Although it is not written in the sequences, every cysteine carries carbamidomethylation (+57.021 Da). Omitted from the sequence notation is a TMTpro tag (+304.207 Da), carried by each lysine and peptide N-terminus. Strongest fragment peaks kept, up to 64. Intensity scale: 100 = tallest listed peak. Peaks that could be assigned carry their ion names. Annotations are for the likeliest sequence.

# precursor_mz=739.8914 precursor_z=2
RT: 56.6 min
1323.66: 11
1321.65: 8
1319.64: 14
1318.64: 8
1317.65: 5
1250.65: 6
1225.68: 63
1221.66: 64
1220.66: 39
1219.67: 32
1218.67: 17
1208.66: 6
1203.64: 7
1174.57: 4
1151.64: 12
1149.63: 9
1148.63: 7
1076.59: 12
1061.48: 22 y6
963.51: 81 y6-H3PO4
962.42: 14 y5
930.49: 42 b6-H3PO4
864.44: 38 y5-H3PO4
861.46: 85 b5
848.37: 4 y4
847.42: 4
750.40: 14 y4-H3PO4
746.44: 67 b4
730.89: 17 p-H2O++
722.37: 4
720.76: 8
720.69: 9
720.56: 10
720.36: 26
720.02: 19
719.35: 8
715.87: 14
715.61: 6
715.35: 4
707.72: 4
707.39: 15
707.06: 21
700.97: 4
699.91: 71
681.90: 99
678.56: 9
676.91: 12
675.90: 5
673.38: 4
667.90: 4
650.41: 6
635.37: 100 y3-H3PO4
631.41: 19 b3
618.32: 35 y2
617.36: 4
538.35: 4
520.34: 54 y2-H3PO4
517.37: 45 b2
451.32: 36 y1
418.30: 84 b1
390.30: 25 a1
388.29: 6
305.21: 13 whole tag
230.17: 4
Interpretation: IVNDDS(ph)K, probability 99%
Mods: phosphorylation on S6 | Calculated monoisotopic mass: 1477.7675 Da | Precursor error: +0.5 ppm | Bond coverage: 6 of 6 | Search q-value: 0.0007 | Protein: Eukaryotic translation initiation factor 2 subunit beta (PF3D7_1010600, Q8IJT9) | Protein positions: 18-24 | Neutral mass: 1477.768 Da | Stretches of unproven order: none

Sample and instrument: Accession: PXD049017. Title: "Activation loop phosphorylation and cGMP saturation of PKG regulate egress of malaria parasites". The biological material was derived from Plasmodium falciparum 3D7. Experimental condition: strain: 3D7; material: schizonts; treatment: compound 2 for 2 h then washout for 15 min; extract: phosphopeptides (SMOAC TiO2 and Fe-NTA), high pH reversed-phase fraction; tmt mix: PKG-GFP control, pkg T695A and pkg T695E lines (rapamycin treated), 3 biological x 2 technical replicates; fraction: 4. The proteins underwent trypsin digestion. MS/MS on Orbitrap Eclipse, fragmentation by CID.